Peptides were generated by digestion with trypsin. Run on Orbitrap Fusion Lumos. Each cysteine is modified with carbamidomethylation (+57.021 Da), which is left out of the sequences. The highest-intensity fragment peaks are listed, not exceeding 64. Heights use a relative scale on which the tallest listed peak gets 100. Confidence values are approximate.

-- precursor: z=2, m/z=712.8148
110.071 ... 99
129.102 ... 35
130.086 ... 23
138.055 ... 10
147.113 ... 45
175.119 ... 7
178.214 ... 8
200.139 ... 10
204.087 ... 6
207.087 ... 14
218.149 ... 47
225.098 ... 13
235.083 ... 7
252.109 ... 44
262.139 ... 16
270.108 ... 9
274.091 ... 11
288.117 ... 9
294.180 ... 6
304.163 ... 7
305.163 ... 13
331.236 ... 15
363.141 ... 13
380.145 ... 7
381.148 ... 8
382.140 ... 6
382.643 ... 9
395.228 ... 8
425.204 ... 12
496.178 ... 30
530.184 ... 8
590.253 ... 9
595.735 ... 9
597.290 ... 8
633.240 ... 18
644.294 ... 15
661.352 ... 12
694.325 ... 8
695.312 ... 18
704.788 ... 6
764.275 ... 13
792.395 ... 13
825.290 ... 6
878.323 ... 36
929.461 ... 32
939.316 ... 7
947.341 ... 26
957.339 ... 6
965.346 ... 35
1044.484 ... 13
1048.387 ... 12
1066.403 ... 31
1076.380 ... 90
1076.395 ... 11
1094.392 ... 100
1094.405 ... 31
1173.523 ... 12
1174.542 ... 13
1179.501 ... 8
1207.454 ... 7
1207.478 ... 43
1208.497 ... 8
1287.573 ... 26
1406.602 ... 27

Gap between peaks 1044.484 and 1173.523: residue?
A difference of 129.039 is observed; it matches glutamate (E), residue mass 129.043.

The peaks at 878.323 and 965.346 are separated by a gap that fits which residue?
Observed difference: 87.023. Matching residue: serine (S). Residue mass: 87.032.

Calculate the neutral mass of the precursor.
M = (m/z − 1.00728) × 2 = 1423.615 Da.

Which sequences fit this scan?
HNEDHMNSELAK
Probability: 0.99
Not ruled out: none

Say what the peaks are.
y1 (147.113), y2 (218.149), y3 (331.236), y6 (661.352), y7 (792.395), y8 (929.461), y9 (1044.484), y10 (1173.523), y11 (1287.573), y11²⁺ (644.294), b2 (252.109), b3 (381.148), b4 (496.178), b5 (633.240), b6 (764.275), b6²⁺ (382.643), b7 (878.323), b8 (965.346), b9 (1094.392), b10 (1207.478), y1-H2O (129.102), y1-NH3 (130.086), y2-H2O (200.139), b2-NH3 (235.083), b3-H2O (363.141), b8-H2O (947.341), b9-H2O (1076.380), b10-NH3²⁺ (595.735), a9 (1066.403), imm(H) (110.071)

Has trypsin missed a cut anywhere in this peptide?
Missed sites: 0.

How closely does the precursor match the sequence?
Error 0.0 ppm vs. calculated m/z 712.8148.